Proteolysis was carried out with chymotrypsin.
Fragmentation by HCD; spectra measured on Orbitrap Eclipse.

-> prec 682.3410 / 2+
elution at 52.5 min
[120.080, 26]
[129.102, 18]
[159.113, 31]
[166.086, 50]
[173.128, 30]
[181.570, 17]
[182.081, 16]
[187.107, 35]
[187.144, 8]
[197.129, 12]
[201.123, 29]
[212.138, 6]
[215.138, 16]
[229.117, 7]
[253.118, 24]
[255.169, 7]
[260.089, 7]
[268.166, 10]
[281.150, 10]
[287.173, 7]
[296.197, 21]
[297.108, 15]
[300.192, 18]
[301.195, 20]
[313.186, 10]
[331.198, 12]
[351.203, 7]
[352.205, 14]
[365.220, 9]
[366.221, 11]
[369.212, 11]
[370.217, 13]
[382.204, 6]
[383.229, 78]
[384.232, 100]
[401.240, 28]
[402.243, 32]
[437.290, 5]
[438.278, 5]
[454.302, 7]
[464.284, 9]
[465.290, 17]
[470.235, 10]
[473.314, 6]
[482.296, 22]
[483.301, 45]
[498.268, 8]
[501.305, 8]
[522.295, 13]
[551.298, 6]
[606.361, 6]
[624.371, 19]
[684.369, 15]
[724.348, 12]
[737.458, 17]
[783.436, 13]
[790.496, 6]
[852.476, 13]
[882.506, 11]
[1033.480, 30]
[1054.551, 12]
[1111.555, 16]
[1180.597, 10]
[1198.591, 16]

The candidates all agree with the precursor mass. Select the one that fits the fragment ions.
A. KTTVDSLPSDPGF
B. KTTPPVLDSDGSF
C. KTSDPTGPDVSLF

Answer: B

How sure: very strong
Labelled peaks:
120.080	immonium F
166.086	y1
212.138	b2-H2O
253.118	y2
260.089	internal SDG
313.186	b3-H2O
331.198	b3
522.295	internal PPVLD
606.361	b6-H2O
624.371	b6
737.458	b7
852.476	b8
1033.480	y10
1054.551	b10
1111.555	b11
1180.597	b12-H2O
1198.591	b12